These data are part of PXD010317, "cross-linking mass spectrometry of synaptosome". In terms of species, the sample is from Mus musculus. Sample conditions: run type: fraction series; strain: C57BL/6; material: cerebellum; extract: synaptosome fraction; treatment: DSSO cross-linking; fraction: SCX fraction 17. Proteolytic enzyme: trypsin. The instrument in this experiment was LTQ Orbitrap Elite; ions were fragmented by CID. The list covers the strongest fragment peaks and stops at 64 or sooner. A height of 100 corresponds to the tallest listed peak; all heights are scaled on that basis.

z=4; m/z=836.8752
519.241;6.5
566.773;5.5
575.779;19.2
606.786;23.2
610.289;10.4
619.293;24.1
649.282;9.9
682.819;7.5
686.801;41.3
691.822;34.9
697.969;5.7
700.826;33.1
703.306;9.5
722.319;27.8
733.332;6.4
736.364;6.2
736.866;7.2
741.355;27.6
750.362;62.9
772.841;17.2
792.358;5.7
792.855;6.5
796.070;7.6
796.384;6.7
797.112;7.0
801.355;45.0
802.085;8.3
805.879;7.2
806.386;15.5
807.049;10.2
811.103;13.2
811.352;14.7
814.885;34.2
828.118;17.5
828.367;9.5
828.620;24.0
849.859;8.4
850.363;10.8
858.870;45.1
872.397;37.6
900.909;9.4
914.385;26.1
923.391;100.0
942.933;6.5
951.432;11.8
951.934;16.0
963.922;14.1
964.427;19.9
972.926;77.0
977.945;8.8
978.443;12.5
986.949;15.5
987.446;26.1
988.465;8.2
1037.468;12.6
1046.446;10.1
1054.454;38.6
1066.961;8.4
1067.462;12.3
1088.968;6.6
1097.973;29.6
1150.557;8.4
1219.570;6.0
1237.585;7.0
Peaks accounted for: y10^2+ at 606.786, y11^2+ +C[+57.0215] at 686.801, y12^2+ +A at 722.319, y13^2+ +T at 772.841, y14^2+ +G at 801.355, y15^2+ +D at 858.870, y16^2+ +E at 923.391, y17^2+ +V at 972.926, y18^2+ +Y at 1054.454, y18^3+ at 703.306, y19^2+ +S at 1097.973, b11 at 1037.468, b11^2+ at 519.241, b12 +L at 1150.557, b12^2+ at 575.779, b13 +S at 1237.585, b13^2+ at 619.293, b14^2+ +Y at 700.826, b15^2+ +V at 750.362, b16^2+ +E at 814.885, b17^2+ +D at 872.397, b18^2+ +G at 900.909, b19^2+ +T at 951.432, b20^2+ +A at 986.949, b21^2+ +C[+57.0215] at 1066.961, y6-17 at 796.384, y15-18^2+ at 849.859, y15-17^2+ at 850.363, y16-18^2+ at 914.385, y17-18^2+ at 963.922, y19-18^2+ at 1088.968, b12-18^2+ at 566.773, b13-18 at 1219.570, b13-18^2+ at 610.289, b14-18^2+ at 691.822, b15-18^2+ at 741.355, b16-18^2+ at 805.879, b20-18^2+ at 977.945, b20-17^2+ at 978.443, b19^2+ M+1 at 951.934, y17-18^2+ M+1 at 964.427, b20^2+ M+1 at 987.446, b21^2+ M+1 at 1067.462
Possible identities:
- GGHVQLADGSDLSYVEDGTAC[+57.0215]GPNMLC[+57.0215]LDHR (strong)
Mods: carbamidomethylation on C21 and carbamidomethylation on C27
Chemical formula: C137H214N42O50S3
Theoretical neutral mass: 3343.4656 Da
Precursor mass error: +1.8 ppm
Protein match: Disintegrin and metalloproteinase domain-containing protein 11 (Adam11, Q9R1V4)
Observed mass: 3343.472 Da